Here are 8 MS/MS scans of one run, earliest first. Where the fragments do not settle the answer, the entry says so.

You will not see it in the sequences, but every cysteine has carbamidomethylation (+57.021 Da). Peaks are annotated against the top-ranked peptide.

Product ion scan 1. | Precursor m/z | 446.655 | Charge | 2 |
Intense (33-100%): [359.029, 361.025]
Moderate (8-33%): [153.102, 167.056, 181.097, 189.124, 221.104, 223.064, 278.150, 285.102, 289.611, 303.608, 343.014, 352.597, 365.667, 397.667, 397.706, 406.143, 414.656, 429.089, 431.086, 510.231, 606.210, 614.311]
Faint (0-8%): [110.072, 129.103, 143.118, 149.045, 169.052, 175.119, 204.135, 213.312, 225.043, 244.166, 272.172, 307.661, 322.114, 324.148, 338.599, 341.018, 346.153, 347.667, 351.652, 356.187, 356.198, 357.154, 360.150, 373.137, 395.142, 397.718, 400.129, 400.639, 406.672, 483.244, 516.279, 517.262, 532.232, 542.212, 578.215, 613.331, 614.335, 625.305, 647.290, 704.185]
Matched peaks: {"110.072": "Imm-H", "189.124": "y2", "221.104": "b2-64", "285.102": "b2", "303.608": "b5-98^2+", "324.148": "y6-98^2+", "352.597": "b5^2+", "360.150": "b6-98^2+", "373.137": "y6^2+", "397.667": "precursor-98^2+", "400.129": "b3", "414.656": "precursor-64^2+", "510.231": "y5-98", "606.210": "b5-98", "647.290": "y6-98", "704.185": "b5"}
ID: M(ox)HDS(ph)HLG 0.99

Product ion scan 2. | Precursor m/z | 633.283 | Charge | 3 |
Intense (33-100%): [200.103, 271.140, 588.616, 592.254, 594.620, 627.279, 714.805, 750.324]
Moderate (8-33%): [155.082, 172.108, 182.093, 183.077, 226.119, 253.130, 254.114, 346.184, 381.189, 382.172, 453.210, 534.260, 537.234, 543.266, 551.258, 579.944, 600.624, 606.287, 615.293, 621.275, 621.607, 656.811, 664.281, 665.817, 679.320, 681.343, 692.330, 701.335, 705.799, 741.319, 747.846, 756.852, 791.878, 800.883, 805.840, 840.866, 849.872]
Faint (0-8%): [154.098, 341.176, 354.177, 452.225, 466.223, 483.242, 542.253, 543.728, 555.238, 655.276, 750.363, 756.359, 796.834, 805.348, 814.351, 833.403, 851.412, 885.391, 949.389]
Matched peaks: {"172.108": "a2", "182.093": "b2-18", "183.077": "b2-17", "200.103": "b2", "253.130": "b3-18", "254.114": "b3-17", "271.140": "b3", "341.176": "y7^2+", "346.184": "y4", "381.189": "b4-18", "382.172": "b4-17", "452.225": "b5-18", "453.210": "b5-17", "483.242": "y5", "543.266": "y11-98^2+", "543.728": "y10^2+", "592.254": "y11^2+", "600.624": "precursor-98^3+", "615.293": "y13-98^2+", "627.279": "precursor-18^3+", "655.276": "y13-18^2+", "664.281": "y13^2+", "665.817": "y14-98^2+", "681.343": "y7", "701.335": "y15-98^2+", "705.799": "y14-18^2+", "714.805": "y14^2+", "741.319": "y15-18^2+", "750.324": "y15^2+", "750.363": "y8-98", "756.359": "b16-98^2+", "796.834": "b16-17^2+", "800.883": "y17-98^2+", "805.348": "b16^2+", "805.840": "y16-17^2+", "814.351": "y16^2+", "840.866": "y17-18^2+", "849.872": "y17^2+", "851.412": "y9-98", "885.391": "y18^2+", "949.389": "y9"}
ID: QAAQATGSPHTS(ph)PTHGGGR 0.95

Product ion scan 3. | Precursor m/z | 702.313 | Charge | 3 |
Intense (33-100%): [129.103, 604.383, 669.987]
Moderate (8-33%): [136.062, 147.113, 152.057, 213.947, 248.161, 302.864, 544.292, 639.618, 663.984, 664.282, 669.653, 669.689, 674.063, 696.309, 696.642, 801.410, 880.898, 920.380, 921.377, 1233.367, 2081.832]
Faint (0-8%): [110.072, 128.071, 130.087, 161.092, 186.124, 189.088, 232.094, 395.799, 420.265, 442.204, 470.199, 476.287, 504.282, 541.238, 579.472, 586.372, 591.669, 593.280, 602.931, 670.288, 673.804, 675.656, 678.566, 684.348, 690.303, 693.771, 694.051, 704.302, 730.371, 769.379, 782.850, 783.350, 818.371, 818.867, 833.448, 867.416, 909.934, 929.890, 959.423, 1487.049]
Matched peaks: {"110.072": "Imm-H", "129.103": "y1-18", "130.087": "y1-17", "147.113": "y1", "161.092": "a2", "189.088": "b2", "248.161": "y2", "442.204": "a5", "470.199": "b5", "541.238": "b6", "544.292": "y11-98^2+", "593.280": "y11^2+", "639.618": "y18^3+", "669.653": "precursor-98^3+", "669.987": "precursor-98^3+ M+1", "673.804": "b14-98^2+", "696.309": "precursor-18^3+", "696.642": "precursor-17^3+", "704.302": "b7", "730.371": "y7-98", "769.379": "y15-98^2+", "782.850": "y14^2+", "783.350": "y14^2+ M+1", "801.410": "y8-98", "818.371": "y15^2+", "818.867": "y15^2+ M+1", "909.934": "y18-98^2+", "920.380": "b9", "921.377": "b9 M+1"}
ID: STSGHAYTDTGKAS(ph)GNLETK 0.98

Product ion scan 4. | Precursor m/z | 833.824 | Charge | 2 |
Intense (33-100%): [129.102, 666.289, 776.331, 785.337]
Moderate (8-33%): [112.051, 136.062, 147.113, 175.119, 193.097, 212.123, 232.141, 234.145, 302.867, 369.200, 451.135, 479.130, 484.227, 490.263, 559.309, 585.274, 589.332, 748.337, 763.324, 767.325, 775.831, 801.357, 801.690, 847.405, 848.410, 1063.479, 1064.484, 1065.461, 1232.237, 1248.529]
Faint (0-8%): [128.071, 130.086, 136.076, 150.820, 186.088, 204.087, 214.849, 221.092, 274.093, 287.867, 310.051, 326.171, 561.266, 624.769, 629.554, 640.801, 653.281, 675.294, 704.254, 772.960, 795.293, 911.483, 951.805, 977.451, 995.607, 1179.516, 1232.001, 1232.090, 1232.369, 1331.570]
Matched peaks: {"136.076": "Imm-Y", "175.119": "y1", "193.097": "a2", "221.092": "b2", "232.141": "y2", "369.200": "y3", "484.227": "y4", "585.274": "y5", "748.337": "y6", "847.405": "y7", "1063.479": "y9"}
ID: GYTS(ph)DSEVYTDHGR 0.60; GYT(ph)SDSEVYTDHGR 0.30
The doubt is over which residue is modified.

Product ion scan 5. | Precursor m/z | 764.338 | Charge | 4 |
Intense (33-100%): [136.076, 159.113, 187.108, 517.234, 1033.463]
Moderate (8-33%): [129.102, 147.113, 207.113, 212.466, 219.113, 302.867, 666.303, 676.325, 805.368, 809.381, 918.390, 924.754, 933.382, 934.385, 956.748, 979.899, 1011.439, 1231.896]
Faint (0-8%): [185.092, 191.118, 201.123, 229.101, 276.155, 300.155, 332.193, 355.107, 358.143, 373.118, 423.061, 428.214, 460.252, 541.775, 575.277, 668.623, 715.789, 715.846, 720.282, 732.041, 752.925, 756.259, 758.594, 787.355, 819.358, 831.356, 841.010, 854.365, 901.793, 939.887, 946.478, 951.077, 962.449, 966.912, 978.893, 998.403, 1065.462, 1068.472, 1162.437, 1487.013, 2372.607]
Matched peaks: {"129.102": "y1-18", "147.113": "y1", "159.113": "a2", "187.108": "b2", "201.123": "y2-17", "229.101": "PM internal", "332.193": "y3", "358.143": "EPM internal", "460.252": "y4", "517.234": "y9^2+", "575.277": "y5", "676.325": "y6", "787.355": "y7-18", "805.368": "y7", "956.748": "y25^3+", "962.449": "b18-98^2+", "1011.439": "b18^2+", "1033.463": "y9"}
ID: SVSSAS(ph)LVEVHKSEENEEPMETDQNAK 0.25; SVSS(ph)ASLVEVHKSEENEEPMETDQNAK 0.25; SVS(ph)SASLVEVHKSEENEEPMETDQNAK 0.20; SVSSASLVEVHKS(ph)EENEEPMETDQNAK 0.15
The doubt is over which residue is modified.

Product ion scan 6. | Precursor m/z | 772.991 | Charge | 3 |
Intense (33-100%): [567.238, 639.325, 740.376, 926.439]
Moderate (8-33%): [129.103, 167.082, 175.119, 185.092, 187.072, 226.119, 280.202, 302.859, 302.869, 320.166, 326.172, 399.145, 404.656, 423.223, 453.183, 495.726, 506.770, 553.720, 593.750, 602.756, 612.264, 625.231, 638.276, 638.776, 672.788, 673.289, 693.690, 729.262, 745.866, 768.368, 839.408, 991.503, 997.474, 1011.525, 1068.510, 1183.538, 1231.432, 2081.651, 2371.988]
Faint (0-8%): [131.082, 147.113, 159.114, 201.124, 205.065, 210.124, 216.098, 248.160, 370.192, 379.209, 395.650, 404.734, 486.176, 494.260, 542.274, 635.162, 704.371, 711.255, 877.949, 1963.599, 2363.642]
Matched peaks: {"175.119": "y1", "187.072": "DA internal", "320.166": "y5^2+", "326.172": "PID internal", "379.209": "y3", "399.145": "b3", "423.223": "PPID internal", "486.176": "b4", "494.260": "PPIDA internal", "542.274": "y4", "625.231": "b11^2+", "639.325": "y5", "729.262": "b7-98", "745.866": "y14^2+", "768.368": "y6", "839.408": "y7", "926.439": "y8", "997.474": "y9", "1068.510": "y10", "1183.538": "y11"}
ID: TCHSSSS(ph)PPIDAASAEPYGFR 0.55; TCHSS(ph)SSPPIDAASAEPYGFR 0.25; TCHSSS(ph)SPPIDAASAEPYGFR 0.10
The doubt is over which residue is modified.

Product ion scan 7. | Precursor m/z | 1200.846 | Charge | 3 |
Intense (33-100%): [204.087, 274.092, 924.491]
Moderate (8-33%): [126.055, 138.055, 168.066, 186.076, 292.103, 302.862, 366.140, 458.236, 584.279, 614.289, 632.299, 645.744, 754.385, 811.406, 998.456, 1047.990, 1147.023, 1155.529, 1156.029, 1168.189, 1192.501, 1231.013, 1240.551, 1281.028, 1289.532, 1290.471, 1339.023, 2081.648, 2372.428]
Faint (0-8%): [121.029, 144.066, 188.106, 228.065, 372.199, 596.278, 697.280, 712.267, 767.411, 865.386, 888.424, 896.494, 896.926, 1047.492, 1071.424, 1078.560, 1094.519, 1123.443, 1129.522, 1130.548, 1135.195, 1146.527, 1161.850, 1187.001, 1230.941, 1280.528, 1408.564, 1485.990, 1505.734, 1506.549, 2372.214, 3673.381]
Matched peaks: {"372.199": "b4", "458.236": "y4", "584.279": "b6", "614.289": "y6-98", "645.744": "y12^2+", "712.267": "y6", "754.385": "b8", "811.406": "b9", "896.494": "a10", "896.926": "b20^2+", "924.491": "b10", "1047.492": "b23^2+", "1047.990": "b23^2+ M+1", "1078.560": "b12", "1146.527": "b25-18^2+", "1147.023": "b25-17^2+", "1155.529": "b25^2+", "1156.029": "b25^2+ M+1", "1192.501": "y12-98", "1289.532": "y27-98^2+", "1290.471": "y12", "1408.564": "y14-98", "1505.734": "b17", "1506.549": "y14"}
ID: SAGRPDAVGLPGPGGSEDTASDVSEPSGS(ph)AVSS(ph)PGER at M+1 0.50; SAGRPDAVGLPGPGGSEDTASDVSEPS(ph)GSAVSS(ph)PGER at M+1 0.20; SAGRPDAVGLPGPGGSEDTASDVSEPSGS(ph)AVS(ph)SPGER at M+1 0.15; SAGRPDAVGLPGPGGSEDTASDVSEPS(ph)GSAVS(ph)SPGER at M+1 0.05
The doubt is over which residue is modified.

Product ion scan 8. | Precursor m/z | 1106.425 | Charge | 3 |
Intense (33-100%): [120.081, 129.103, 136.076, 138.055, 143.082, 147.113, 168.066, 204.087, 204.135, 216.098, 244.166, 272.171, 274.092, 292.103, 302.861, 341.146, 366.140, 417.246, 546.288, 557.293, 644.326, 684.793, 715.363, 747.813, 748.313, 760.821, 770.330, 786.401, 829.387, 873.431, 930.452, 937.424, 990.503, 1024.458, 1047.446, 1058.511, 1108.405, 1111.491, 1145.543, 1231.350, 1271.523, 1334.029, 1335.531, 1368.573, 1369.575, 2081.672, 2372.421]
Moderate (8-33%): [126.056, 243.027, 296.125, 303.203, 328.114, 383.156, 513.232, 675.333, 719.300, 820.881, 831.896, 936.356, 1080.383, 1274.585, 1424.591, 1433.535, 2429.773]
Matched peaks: {"120.081": "Imm-F", "129.103": "y1-18", "143.082": "b2", "147.113": "y1", "204.135": "y2", "303.203": "y3", "417.246": "y4", "546.288": "y5", "675.333": "y6", "684.793": "y12^2+", "719.300": "y13-98^2+", "937.424": "y8", "1024.458": "y9", "1108.405": "b10", "1111.491": "y10", "1271.523": "y11", "1335.531": "b12", "1368.573": "y12", "1369.575": "y12 M+1", "1433.535": "b13-17"}
ID: AASDSECCNINLDTETS(ph)PCSSDFEENVGK at M+1 0.95

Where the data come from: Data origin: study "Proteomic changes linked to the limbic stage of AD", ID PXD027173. Sample organism: Homo sapiens. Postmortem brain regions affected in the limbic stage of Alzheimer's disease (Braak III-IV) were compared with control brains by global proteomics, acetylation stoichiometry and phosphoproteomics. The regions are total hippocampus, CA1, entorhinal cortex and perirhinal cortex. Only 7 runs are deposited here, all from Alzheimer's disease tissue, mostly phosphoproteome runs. Experimental condition: material: brain tissue, entorhinal cortex; clinical group: Alzheimer's disease (Braak stage III-IV); extract: Fe(III)-IMAC phosphopeptide enrichment. The digest was prepared with trypsin. Run on Q Exactive HF, fragmented with HCD.